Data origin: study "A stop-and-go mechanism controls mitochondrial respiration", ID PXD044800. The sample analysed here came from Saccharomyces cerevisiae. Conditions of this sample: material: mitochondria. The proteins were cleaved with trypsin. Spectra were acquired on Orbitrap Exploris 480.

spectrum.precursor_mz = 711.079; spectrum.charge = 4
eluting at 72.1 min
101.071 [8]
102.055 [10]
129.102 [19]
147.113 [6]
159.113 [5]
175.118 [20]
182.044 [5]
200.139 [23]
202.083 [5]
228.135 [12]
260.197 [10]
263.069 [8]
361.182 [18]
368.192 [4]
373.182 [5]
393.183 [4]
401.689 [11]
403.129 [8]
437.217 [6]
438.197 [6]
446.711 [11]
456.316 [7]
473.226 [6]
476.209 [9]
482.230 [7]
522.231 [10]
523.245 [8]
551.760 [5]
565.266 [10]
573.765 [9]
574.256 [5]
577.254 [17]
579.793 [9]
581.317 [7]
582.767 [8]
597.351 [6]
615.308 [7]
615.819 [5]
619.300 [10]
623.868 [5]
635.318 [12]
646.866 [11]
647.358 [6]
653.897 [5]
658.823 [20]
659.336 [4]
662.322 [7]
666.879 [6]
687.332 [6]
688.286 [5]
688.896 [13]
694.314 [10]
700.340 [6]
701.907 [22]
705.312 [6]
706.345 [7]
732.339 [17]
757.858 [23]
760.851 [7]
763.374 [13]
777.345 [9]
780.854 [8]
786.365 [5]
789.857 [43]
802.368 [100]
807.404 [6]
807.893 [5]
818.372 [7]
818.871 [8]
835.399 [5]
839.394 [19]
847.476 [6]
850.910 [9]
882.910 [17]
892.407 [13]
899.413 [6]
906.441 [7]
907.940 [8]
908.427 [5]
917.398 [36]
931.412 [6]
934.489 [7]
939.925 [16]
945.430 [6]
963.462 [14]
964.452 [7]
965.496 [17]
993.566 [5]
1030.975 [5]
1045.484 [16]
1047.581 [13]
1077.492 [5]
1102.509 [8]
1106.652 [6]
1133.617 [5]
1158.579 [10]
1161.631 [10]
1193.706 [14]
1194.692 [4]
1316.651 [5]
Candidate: TPH[+57.0215]EIQEANSVDM[+15.9949]SALKDPQTDADR
P(correct): 60%
Runners-up: [+57.0215]-TPHEIQEANSVDM[+15.9949]SALKDPQTDADR, 10%
Observed mass: 2840.287 Da
Fragment matches, assuming the first: 101.071 -> imm. Q; 102.055 -> imm. E; 175.118 -> y1; 202.083 -> internal-NS; 263.069 -> internal-DM[+15.9949]; 361.182 -> y3; 373.182 -> b6-H2O++; 393.183 -> b3; 401.689 -> y7++; 437.217 -> internal-H[+57.0215]EI; 438.197 -> b7-NH3++; 446.711 -> b7++; 473.226 -> b8-H2O++; 476.209 -> y4; 482.230 -> b8++; 522.231 -> b4; 523.245 -> y9++; 573.765 -> b10-H2O++; 574.256 -> b10-NH3++; 577.254 -> y5; 579.793 -> y10++; 582.767 -> b10++; 615.308 -> y11++; 635.318 -> b5; 658.823 -> y12++; 662.322 -> internal-PH[+57.0215]EIQ; 688.286 -> y6-NH3; 700.340 -> y13-CH4SO++; 705.312 -> y6; 732.339 -> y13++; 757.858 -> y14-CH4SO++; 763.374 -> b6; 780.854 -> y14-H2O++; 789.857 -> y14++; 802.368 -> y7; 839.394 -> y15++; 850.910 -> y16-CH4SO++; 882.910 -> y16++; 892.407 -> b7; 917.398 -> y8; 931.412 -> y17-NH3++; 939.925 -> y17++; 945.430 -> b8-H2O; 963.462 -> b8; 1030.975 -> y19-H2O++; 1045.484 -> y9; 1077.492 -> b9; 1158.579 -> y10; 1316.651 -> y12